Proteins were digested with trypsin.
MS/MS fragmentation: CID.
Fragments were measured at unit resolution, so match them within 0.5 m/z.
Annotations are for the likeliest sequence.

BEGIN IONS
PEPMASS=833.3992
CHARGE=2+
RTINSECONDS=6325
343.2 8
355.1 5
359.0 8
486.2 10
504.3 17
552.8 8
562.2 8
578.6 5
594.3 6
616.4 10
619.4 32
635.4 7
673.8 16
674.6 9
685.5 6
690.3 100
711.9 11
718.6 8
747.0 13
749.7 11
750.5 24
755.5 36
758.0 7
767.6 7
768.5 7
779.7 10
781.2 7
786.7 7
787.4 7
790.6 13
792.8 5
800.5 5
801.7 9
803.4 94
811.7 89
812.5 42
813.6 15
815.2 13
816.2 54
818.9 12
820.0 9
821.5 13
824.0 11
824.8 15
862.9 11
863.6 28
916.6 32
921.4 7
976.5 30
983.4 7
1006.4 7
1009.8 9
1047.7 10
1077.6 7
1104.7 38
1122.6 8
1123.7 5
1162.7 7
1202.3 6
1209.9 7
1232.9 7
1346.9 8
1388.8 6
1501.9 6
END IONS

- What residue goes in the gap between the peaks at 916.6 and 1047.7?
  The residue matching the gap of 131.1 is methionine (M), residue mass 131.0.

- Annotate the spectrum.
  504.3 y4 | 690.3 y6 +GE | 803.4 y7 +L | 916.6 y8 +I | 1047.7 y9 +M | 1104.7 y10 +G | 552.8 y10++ | 1346.9 y12 +NQ | 673.8 y12++ | 755.5 y13++ +Y | 562.2 b4 | 619.4 b5 +G | 750.5 b6 +M | 863.6 b7 +I | 976.5 b8 +L | 1162.7 b10 +GE | 486.2 y4-H2O | 616.4 y5-NH3 | 1501.9 b13-H2O | 824.8 p-H2O++

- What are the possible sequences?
  #1 [Carbamyl]-LYNQGMILGENNEK (prob. 0.90)